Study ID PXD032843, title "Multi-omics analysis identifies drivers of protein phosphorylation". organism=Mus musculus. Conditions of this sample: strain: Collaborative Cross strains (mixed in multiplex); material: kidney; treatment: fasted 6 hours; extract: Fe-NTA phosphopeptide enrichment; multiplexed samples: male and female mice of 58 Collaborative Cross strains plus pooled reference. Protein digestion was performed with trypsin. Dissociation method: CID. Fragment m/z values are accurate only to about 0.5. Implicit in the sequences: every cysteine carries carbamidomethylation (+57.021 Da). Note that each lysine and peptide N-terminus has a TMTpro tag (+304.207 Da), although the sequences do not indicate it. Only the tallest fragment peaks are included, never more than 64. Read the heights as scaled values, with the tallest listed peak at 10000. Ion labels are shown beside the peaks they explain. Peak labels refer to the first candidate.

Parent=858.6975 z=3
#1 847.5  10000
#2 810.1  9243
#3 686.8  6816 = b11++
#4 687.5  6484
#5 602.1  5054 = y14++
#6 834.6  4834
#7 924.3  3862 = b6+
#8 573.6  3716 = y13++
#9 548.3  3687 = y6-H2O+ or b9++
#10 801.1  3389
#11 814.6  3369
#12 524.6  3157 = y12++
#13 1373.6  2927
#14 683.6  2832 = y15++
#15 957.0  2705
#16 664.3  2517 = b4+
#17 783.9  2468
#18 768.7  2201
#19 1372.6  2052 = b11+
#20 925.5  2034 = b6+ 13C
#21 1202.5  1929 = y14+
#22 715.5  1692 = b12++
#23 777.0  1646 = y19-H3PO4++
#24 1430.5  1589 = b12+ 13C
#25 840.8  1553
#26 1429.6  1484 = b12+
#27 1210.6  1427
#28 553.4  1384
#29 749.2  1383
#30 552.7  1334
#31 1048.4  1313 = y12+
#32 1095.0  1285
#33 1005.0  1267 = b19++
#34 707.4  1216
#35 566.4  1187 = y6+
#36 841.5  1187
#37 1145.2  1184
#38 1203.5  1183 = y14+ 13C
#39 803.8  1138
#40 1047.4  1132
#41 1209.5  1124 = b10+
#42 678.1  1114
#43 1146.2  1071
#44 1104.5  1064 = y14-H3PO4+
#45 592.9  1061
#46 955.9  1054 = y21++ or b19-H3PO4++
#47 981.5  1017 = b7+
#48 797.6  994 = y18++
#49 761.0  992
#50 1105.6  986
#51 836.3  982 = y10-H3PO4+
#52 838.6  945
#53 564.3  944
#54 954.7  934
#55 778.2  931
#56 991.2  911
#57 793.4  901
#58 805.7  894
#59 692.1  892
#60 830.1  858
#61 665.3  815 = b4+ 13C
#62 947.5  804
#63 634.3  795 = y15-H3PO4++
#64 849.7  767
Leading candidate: NMGGPYGGGNYGPGGSGGS(+79.97)GGYGGR (highly likely)
PTMs: phosphorylation on S19 | Chemical formula: C98[13C]7H154N31[15N]2O39PS | Calculated mass: 2573.0716 Da | Precursor error: -0.3 ppm | Bonds covered: 8 of 24 | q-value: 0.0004 | Measured neutral mass: 2573.071 Da | Residues whose order the peaks leave open: N1-G4, P5-Y6, G8-N10, G14-S19, G20-R25